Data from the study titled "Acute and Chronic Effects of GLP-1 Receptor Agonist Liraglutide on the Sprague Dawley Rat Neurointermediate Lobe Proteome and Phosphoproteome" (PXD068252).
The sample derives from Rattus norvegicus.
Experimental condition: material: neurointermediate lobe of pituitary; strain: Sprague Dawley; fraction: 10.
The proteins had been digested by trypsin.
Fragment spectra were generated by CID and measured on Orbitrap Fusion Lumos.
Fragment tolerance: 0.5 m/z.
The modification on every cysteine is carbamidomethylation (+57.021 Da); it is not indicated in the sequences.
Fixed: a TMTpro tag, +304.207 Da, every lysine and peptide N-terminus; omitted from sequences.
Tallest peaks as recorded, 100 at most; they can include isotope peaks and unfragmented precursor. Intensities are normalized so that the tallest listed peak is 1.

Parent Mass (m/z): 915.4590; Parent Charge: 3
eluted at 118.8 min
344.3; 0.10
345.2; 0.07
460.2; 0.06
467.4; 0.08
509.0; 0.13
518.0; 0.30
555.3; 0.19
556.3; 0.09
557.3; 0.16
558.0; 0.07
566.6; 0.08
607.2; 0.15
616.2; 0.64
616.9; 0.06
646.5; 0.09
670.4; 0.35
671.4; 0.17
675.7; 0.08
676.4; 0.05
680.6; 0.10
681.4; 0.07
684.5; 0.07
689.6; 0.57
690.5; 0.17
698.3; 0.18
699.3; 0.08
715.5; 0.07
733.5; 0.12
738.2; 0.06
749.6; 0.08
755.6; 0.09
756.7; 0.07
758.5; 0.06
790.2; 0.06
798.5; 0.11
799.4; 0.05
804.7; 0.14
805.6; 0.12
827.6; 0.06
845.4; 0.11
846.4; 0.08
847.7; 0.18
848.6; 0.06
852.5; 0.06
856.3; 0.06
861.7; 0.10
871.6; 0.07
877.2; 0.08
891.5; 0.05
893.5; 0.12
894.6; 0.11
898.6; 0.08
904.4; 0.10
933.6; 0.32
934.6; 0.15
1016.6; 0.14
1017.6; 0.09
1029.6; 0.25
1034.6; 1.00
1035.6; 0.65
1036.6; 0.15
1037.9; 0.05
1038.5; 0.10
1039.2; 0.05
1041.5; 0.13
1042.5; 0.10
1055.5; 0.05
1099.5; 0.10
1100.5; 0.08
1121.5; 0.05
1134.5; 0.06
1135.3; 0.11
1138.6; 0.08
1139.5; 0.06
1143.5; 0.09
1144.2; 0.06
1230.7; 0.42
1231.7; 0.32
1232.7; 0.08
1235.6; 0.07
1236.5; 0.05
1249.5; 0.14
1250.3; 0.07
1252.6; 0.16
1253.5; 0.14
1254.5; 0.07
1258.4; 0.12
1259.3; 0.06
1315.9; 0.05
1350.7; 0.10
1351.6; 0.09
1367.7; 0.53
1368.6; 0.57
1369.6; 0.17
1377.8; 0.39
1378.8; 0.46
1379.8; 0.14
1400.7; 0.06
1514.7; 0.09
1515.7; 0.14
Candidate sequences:
1) LDLSAETPVFPGNGDEQPLTENP [high, 99%]
Error: +1.4 ppm | Cleavages seen: 12 of 22 | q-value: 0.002 | From protein: Pro-opiomelanocortin (Pomc, P01194) | Protein's organism: Rattus norvegicus | Order not shown by the fragments: L1-L3, P8-V9, P11-N13, D15-Q17, P18-L19, T20-E21, N22-P23
What each peak is: 1034.6 (b7+); 1035.6 (b7+ isotope); 689.6 (b10++); 1367.7 (y13+); 1230.7 (b9+); 1377.8 (b10+); 670.4 (y6+); 1231.7 (b9+ isotope); 933.6 (b6+); 518.0 (b7++); 555.3 (y5-H2O+); 671.4 (y6+ isotope); 1252.6 (y12-H2O+); 934.6 (b6+ isotope); 804.7 (b5+); 1016.6 (b7-H2O+); 1253.5 (y12-H2O+ isotope); 1258.4 (b21++); 733.5 (b4+); 798.5 (y7+ or y15-H2O++); 1099.5 (y10+); 1350.7 (y13-NH3+); 1042.5 (y9+); 1514.7 (y14+); 646.5 (b3+); 1351.6 (y13-NH3+ isotope); 1017.6 (b7-H2O+ isotope); 556.3 (y5-H2O+ isotope); 1100.5 (y10+ isotope); 715.5 (b4-H2O+); 460.2 (y4+)